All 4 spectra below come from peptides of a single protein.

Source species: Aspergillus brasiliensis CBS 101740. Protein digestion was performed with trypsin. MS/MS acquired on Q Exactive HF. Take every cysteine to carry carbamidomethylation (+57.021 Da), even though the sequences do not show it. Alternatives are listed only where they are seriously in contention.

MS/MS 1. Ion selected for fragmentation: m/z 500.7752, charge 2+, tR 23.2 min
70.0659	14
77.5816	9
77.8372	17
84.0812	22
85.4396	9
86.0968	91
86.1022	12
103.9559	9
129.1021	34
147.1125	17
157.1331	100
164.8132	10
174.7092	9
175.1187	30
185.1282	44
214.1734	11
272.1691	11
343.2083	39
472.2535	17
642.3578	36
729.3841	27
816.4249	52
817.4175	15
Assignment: ALSSGLEPAR
Reliability: near certain, 99%
Close rivals: none found
Marked peaks:
* 70.0659 = imm P
* 86.0968 = imm L/I
* 157.1331 = a2
* 175.1187 = y1
* 185.1282 = b2
* 343.2083 = y3
* 472.2535 = y4
* 642.3578 = y6
* 729.3841 = y7
* 816.4249 = y8

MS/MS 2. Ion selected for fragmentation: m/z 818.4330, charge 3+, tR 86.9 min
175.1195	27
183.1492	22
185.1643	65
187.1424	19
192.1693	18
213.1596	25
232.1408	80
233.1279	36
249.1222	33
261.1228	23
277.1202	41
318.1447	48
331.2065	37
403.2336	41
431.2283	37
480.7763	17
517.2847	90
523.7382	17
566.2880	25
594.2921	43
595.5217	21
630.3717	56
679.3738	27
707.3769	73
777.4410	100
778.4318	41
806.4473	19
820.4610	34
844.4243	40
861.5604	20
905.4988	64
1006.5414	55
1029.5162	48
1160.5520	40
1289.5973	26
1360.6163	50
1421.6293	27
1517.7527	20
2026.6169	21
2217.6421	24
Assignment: IVPYGLYLIDDGQTQFLWVGR
Reliability: near certain, 99%
Close rivals: none found
Marked peaks:
* 175.1195 = y1
* 185.1643 = a2
* 213.1596 = b2
* 232.1408 = y2
* 233.1279 = internal-PY-28
* 261.1228 = internal-PY
* 318.1447 = internal-PYG
* 331.2065 = y3
* 431.2283 = internal-PYGL
* 517.2847 = y4
* 594.2921 = internal-PYGLY
* 630.3717 = y5
* 707.3769 = internal-PYGLYL
* 777.4410 = y6
* 806.4473 = b7
* 905.4988 = y7
* 1006.5414 = y8
* 1517.7527 = y13-17

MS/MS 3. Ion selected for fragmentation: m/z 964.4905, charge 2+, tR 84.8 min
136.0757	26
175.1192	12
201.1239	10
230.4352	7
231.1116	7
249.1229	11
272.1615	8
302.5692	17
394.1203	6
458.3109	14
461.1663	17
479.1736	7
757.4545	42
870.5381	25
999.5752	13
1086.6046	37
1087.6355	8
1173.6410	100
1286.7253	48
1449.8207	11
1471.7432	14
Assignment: EFSDYLSSEIGLEAVLR
Reliability: near certain, 99%
Close rivals: none found
Marked peaks:
* 136.0757 = imm Y
* 175.1192 = y1
* 201.1239 = internal-LS
* 249.1229 = a2
* 458.3109 = y4
* 461.1663 = b4-18
* 479.1736 = b4
* 757.4545 = y7
* 870.5381 = y8
* 999.5752 = y9
* 1086.6046 = y10
* 1173.6410 = y11
* 1286.7253 = y12
* 1449.8207 = y13

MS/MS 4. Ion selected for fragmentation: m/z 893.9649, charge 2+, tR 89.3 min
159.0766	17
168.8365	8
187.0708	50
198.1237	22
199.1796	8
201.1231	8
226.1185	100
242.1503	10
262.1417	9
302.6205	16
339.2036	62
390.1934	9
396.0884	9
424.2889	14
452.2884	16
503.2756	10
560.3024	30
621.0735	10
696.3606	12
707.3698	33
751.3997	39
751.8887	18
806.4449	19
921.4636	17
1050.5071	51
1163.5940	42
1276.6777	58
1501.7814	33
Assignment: DAVPQLIEDVFGLQDK
Reliability: near certain, 99%
Close rivals: none found
Marked peaks:
* 159.0766 = a2
* 187.0708 = b2
* 198.1237 = internal-PQ-28
* 226.1185 = internal-PQ
* 242.1503 = internal-QL
* 262.1417 = y2
* 339.2036 = internal-PQL
* 390.1934 = y3
* 452.2884 = internal-PQLI
* 503.2756 = y4
* 560.3024 = y5
* 707.3698 = y6
* 751.3997 = y13(2+)
* 806.4449 = y7
* 921.4636 = y8
* 1050.5071 = y9
* 1163.5940 = y10
* 1276.6777 = y11
* 1501.7814 = y13

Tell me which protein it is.
Protein transport protein SEC24 (ASPBRDRAFT_496933, A0A1L9UNV7).

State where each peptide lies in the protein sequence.
EFSDYLSSEIGLEAVLR (552-568), ALSSGLEPAR (672-681), IVPYGLYLIDDGQTQFLWVGR (798-818), DAVPQLIEDVFGLQDK (819-834).

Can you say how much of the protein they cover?
Covered residues: 64/919 (7%).